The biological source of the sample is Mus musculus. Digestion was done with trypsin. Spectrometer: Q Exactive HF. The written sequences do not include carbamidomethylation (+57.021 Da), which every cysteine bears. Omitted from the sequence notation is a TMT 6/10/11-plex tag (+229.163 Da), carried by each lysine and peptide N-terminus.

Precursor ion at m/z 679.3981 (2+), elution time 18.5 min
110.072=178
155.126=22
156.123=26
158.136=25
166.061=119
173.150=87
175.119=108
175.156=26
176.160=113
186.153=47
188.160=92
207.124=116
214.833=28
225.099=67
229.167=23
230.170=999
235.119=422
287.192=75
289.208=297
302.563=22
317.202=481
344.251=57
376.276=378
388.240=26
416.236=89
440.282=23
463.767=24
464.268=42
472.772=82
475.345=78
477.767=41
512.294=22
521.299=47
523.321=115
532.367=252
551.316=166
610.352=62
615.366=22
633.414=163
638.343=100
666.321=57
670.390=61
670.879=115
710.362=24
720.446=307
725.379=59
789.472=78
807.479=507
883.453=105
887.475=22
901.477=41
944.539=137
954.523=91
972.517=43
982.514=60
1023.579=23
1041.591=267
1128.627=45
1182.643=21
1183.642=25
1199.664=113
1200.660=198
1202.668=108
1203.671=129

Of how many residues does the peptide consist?
Length: 9 residues.

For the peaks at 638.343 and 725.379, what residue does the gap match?
Spacing 87.036 -> serine (S), residue mass 87.032.

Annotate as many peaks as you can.
| m/z | ion |
|---|---|
| 376.28 | y1 |
| 475.35 | y2 |
| 532.37 | y3 |
| 633.41 | y4 |
| 720.45 | y5 |
| 807.48 | y6 |
| 944.54 | y7 |
| 472.77 | y7++ |
| 1041.59 | y8 |
| 521.30 | y8++ |
| 317.20 | b1 |
| 551.32 | b3 |
| 638.34 | b4 |
| 725.38 | b5 |
| 883.45 | b7 |
| 982.51 | b8 |
| 789.47 | y6-H2O |
| 463.77 | y7-H2O++ |
| 1023.58 | y8-H2O |
| 512.29 | y8-H2O++ |
| 289.21 | a1 |
| 523.32 | a3 |
| 610.35 | a4 |
| 954.52 | a8 |
| 670.39 | prec-H2O++ |
| 670.88 | prec-NH3++ |
| 207.12 | internal-PH-CO |
| 225.10 | internal-HS |
| 235.12 | internal-PH |
| 110.07 | H immonium |
| 230.17 | tag ion |

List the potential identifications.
{"SPHSSTGVK": "very high"}

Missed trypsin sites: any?
Zero missed sites.